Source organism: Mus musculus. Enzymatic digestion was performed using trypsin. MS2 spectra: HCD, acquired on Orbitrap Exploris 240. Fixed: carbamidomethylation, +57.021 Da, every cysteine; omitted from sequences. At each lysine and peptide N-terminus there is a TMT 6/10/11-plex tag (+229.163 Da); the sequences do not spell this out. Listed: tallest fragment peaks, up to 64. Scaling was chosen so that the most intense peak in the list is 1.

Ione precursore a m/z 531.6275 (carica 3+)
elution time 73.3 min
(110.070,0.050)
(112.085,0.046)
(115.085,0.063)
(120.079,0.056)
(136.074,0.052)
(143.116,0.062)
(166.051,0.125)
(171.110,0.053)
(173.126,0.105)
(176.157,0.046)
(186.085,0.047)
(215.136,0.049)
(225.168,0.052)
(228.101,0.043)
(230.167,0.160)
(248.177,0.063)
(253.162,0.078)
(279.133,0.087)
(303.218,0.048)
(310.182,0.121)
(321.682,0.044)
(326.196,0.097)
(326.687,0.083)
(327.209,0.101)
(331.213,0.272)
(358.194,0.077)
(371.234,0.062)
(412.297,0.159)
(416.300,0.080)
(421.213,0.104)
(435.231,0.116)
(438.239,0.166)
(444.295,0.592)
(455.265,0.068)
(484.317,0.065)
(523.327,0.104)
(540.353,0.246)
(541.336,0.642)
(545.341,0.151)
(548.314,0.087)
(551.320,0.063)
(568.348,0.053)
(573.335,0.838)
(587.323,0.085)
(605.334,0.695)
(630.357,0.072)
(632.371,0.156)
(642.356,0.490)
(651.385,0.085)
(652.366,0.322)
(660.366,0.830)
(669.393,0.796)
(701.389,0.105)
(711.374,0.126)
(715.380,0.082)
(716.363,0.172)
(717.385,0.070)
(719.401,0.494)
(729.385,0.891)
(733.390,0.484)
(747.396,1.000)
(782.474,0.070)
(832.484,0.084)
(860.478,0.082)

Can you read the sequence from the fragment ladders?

Precursor m/z 531.6275 at 3+ works out to 1591.861 Da neutral mass.

y fragments, read from the C-terminus, starting with one water and one proton (19.018):
y1 166.051: +147.033 = M(+15.99)
y2 279.133: +113.082 = L/I
y3 435.231: +156.098 = R
y4 548.314: +113.083 = L/I
y5 605.334: +57.020 = G
y6 733.390: +128.056 = Q
The whole peptide (MH+) lies 859.48 above the last y ion, matching residues left unassigned

b-ion series, N-terminus onward, starting at 1.007 (a proton):
b1 331.213: +330.206 = T with the terminal +229.16
b2 444.295: +113.082 = L/I
b3 573.335: +129.040 = E
b4 660.366: +87.031 = S
b5 747.396: +87.030 = S
b6 860.478: +113.082 = L/I

TLESSIQGLRIM(ox) matches; calculated mass 1591.881 Da. Telling L from I takes more than these masses.

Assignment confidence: 99%
Peak identities: y(1)+ at 166.051; y(2)+ at 279.133; y(3)+ at 435.231; y(4)+ at 548.314; y(5)+ at 605.334; y(6)+ at 733.390; b(1)+ at 331.213; b(2)+ at 444.295; b(3)+ at 573.335; b(4)+ at 660.366; b(5)+ at 747.396; b(6)+ at 860.478; y(2)-CH4SO+ at 215.136; y(3)-CH4SO+ at 371.234; y(4)-CH4SO+ at 484.317; y(5)-CH4SO+ at 541.336; y(6)-CH4SO+ at 669.393; y(6)-NH3+ at 716.363; y(7)-CH4SO+ at 782.474; b(4)-H2O+ at 642.356; b(5)-H2O+ at 729.385; a(1)+ at 303.218; a(2)+ at 416.300; a(3)+ at 545.341; a(4)+ at 632.371; a(5)+ at 719.401; a(6)+ at 832.484; int(GL-CO) at 143.116; int(GL) at 171.110; int(QG) at 186.085; int(GLR) at 327.209; int(QGLR) at 455.265; imm. R-NH3 at 112.085; cleaved tag at 230.167